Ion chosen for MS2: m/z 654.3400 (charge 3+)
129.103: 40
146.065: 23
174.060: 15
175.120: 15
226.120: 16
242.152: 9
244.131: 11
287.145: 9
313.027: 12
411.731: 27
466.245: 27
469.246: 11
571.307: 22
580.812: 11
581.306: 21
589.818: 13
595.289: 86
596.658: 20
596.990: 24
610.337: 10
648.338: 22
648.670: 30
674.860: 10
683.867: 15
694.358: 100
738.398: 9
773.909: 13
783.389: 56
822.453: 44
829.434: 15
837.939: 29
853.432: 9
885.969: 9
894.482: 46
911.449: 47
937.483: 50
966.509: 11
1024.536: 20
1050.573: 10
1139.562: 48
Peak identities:
y5: 694.36
y4: 595.29
b6: 783.39
y7: 937.48
b9: 1139.56
b7: 911.45
y14^2: 894.48
y6: 822.45
parent-NH3^3: 648.67
y13^2: 837.94
y6^2: 411.73
y3: 466.25
y14^3 iso1: 596.99
a1: 146.07
b4: 571.31
parent-H2O^3: 648.34
y9-NH3^2: 581.31
b8: 1024.54
y14^3: 596.66
y13-NH3^2: 829.43
y1: 175.12
b11^2: 683.87
b1: 174.06
y9^2: 589.82
y12^2: 773.91
y7^2: 469.25
y9-H2O^2: 580.81
DK internal: 244.13
y8: 1050.57
b11-H2O^2: 674.86
b2: 287.15
y14-NH3^2: 885.97
LQ internal: 242.15
Top candidate: [Acetyl]-MLQRPDQLDKVEQYR
Match probability: 0.99
Formula: C84H137N25O27S
Calculated mass: 1959.9836 Da
Matched intensity: 89%
Organism: Homo sapiens
Neutral mass: 1959.998 Da

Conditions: The sample is from Homo sapiens. Dissociation method: HCD.